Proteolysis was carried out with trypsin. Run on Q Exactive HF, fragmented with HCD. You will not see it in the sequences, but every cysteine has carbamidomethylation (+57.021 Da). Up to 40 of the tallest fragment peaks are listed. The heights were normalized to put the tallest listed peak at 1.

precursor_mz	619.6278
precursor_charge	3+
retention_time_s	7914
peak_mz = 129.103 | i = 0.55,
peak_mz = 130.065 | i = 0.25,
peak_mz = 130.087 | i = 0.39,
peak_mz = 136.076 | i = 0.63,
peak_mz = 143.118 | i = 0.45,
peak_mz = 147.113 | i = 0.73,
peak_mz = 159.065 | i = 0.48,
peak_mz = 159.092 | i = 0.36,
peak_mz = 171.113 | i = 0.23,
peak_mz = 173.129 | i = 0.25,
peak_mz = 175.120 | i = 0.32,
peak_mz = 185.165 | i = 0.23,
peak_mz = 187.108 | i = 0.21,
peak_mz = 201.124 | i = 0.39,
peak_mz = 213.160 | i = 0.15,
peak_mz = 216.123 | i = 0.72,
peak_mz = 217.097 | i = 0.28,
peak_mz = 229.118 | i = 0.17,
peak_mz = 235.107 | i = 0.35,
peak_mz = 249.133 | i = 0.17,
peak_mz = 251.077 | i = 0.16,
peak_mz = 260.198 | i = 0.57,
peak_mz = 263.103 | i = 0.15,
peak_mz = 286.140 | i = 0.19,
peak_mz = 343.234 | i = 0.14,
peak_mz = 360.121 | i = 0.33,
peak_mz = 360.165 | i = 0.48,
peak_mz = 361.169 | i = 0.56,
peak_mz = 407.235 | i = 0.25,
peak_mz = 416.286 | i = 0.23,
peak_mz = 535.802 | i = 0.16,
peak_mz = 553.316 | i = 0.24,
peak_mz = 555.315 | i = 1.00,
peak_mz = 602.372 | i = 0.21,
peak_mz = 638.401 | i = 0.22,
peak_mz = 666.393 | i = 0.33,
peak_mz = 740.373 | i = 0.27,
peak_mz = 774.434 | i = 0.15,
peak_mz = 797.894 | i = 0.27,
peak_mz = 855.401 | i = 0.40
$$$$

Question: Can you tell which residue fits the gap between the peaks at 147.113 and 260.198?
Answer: The step is 113.085; leucine or isoleucine (L/I) has residue mass 113.084 and matches it.

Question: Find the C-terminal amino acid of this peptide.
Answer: It is lysine (K).

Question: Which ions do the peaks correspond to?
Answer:
| m/z | ion |
|---|---|
| 147.113 | y1 |
| 260.198 | y2 |
| 416.286 | y4 |
| 602.372 | y5 |
| 740.373 | y12^2+ |
| 797.894 | y13^2+ |
| 855.401 | y14^2+ |
| 263.103 | b2 |
| 129.103 | y1-18 |
| 130.087 | y1-17 |
| 360.121 | b3-18 |
| 235.107 | a2 |
| 159.092 | Imm-W |

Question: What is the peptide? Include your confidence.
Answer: FDDERFGMEQWGVLK (99%)

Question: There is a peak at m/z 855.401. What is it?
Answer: m/z 855.401 = y14^2+; the last 14 residues (DDERFGMEQWGVLK), charge 2+.

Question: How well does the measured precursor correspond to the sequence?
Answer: With a calculated m/z of 619.6260, the error comes to +2.8 ppm.

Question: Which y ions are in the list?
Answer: y1, y2, y4, y5, y12, y13 and y14.